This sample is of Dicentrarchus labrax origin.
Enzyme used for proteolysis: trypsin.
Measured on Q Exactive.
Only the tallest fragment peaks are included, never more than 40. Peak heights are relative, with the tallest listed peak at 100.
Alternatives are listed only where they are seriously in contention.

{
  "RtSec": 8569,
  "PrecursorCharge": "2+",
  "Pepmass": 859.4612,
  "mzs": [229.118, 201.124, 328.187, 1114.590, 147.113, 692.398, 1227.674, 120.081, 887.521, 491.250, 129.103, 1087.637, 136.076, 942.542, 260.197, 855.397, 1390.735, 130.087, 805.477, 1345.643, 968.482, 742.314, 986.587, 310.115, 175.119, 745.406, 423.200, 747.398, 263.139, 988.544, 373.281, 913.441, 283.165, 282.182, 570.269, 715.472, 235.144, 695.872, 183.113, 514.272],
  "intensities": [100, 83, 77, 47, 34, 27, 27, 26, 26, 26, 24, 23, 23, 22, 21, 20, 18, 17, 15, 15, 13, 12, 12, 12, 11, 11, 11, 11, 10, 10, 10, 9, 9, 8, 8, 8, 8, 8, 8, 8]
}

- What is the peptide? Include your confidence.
  DIVYIGDHIFGDILK
Probability: 99%

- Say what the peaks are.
  immonium F 120.081; y1-H2O 129.103; y1-NH3 130.087; immonium Y 136.076; y1 147.113; a2 201.124; b2 229.118; internal VY-CO 235.144; y2 260.197; internal VY 263.139; internal GDH 310.115; b3 328.187; y3 373.281; internal IGDH 423.200; b4 491.250; y6 692.398; y12^2+ 695.872; y13^2+ 745.406; y7 805.477; b8 913.441; y8 942.542; y10 1114.590; y11 1227.674; b12 1345.643; y12 1390.735